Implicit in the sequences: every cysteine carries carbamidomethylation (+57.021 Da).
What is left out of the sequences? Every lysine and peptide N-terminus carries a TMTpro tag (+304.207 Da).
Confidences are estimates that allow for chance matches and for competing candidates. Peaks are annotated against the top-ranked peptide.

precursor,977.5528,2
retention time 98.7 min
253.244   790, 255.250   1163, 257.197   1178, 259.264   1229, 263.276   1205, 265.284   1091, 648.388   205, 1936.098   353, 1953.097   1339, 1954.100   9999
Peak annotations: 648.388 -> b3, 1954.100 -> precursor
Ranked matches:
  ETLPAEQDLTTK	60%
Observed mass: 1953.091 Da

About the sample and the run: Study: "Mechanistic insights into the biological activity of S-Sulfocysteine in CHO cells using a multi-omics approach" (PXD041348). Species of origin: Cricetulus griseus. The sample: run type: fraction series; strain: CHO-K1 GS; material: cells; extract: tryptic peptides, high pH reversed-phase fraction; fraction: fraction 1. Proteins were proteolysed with trypsin. The mass spectrometer was timsTOF Pro.